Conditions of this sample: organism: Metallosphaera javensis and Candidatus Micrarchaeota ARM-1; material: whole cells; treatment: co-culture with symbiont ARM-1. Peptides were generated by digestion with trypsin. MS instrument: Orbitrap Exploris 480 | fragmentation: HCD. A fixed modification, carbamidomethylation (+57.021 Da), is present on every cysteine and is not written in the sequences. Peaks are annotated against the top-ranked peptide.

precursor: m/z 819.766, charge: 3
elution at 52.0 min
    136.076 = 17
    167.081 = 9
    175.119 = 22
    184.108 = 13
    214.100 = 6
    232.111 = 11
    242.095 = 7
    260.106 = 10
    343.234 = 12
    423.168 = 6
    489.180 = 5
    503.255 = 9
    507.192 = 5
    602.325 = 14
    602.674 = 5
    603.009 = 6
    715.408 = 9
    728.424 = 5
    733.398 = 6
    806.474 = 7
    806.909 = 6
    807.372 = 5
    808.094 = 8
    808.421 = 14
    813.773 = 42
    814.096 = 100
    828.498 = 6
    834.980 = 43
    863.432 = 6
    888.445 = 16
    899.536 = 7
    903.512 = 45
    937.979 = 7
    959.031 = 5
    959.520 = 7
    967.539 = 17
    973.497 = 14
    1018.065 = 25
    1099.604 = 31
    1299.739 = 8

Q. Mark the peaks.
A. 175.12 is y1 | 503.26 is y5 | 602.33 is y6 | 715.41 is y7 | 828.50 is y8 | 899.54 is y9 | 1299.74 is y13 | 728.42 is y14^2 | 806.47 is y16^2 | 834.98 is y17^2 | 903.51 is y18^2 | 967.54 is y19^2 | 1018.07 is y20^2 | 1099.60 is y21^2 | 733.40 is y21^3 | 260.11 is b2 | 423.17 is b3 | 959.03 is y19-NH3^2 | 242.10 is b2-H2O | 507.19 is b4-NH3 | 863.43 is b16-NH3^2 | 232.11 is a2 | 813.77 is prec-H2O^3 | 814.10 is prec-NH3^3 | 136.08 is immonium Y

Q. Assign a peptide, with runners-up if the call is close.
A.
#1 QMYTQHGGVRPFGVALIVGGVDR (99%)